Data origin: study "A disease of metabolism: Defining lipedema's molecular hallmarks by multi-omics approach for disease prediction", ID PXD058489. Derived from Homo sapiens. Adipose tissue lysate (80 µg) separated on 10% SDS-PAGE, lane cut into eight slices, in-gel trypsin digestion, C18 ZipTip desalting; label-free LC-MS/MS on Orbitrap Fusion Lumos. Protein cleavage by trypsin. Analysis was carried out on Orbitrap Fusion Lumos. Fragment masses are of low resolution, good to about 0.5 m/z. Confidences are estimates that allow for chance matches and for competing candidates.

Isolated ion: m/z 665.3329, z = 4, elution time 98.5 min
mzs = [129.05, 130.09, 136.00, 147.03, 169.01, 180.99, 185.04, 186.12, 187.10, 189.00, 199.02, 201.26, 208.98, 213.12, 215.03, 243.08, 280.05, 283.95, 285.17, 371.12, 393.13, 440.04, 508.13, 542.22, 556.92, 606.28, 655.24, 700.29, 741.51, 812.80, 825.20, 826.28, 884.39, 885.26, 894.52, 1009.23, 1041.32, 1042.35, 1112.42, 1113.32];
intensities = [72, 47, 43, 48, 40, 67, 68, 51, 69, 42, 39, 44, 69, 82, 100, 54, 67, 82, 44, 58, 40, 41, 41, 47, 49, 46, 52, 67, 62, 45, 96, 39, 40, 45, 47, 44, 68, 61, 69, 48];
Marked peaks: 147.03 y(1) | 283.95 y(2) | 371.12 y(3) | 508.13 y(4) | 655.24 y(5) | 825.20 y(7) | 1041.32 y(9) | 1112.42 y(10) | 812.80 y(15)^2+ | 542.22 y(15)^3+ | 894.52 y(16)^2+ | 208.98 b(2)-H2O | 199.02 a(2) | 136.00 Imm-Y | 826.28 y(7) 13C | 1113.32 y(10) 13C
Best hit: EPVLTSEDYGKDLVASEGLFHSHK - 0.90
PTMs: none
Calculated mass: 2657.2973 Da
Mass error: +1.9 ppm
Share of listed intensity explained: 40%
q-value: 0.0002
Organism: Homo sapiens
Residues the ladder does not order: E1-D8, G10-V14, S16-E17, G18-L19